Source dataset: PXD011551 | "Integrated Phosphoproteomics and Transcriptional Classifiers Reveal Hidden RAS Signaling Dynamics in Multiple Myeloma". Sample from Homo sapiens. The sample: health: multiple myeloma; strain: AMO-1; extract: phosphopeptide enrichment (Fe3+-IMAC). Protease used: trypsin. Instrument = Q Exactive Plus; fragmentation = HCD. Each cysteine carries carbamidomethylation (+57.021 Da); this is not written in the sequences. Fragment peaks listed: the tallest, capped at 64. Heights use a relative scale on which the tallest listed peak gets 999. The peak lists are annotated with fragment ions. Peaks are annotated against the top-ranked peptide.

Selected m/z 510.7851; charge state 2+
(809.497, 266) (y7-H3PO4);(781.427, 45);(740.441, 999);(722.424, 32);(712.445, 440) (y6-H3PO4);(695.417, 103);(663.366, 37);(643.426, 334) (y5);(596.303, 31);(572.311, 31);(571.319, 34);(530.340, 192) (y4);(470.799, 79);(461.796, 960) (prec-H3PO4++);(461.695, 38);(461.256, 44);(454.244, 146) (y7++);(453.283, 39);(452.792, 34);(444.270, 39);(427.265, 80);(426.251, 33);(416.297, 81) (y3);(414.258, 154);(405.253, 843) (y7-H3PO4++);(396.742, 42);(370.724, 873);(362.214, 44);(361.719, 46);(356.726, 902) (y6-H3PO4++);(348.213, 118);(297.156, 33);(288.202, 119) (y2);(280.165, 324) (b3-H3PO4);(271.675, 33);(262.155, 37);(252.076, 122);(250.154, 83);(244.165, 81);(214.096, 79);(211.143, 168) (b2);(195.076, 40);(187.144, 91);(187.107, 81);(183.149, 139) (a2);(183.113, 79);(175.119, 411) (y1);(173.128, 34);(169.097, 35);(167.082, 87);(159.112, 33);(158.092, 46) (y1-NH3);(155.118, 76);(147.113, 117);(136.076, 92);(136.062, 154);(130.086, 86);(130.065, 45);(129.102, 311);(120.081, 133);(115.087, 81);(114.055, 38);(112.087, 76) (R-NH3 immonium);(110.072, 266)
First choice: LPS[Phospho]LNKLR (prob. 0.99)
Monoisotopic mass: 1019.5529 Da | Precursor mass error: +2.7 ppm | Matched intensity: 51% | Backbone bonds with an ion: 7 of 7 | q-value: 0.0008 | Residues the ladder does not order: none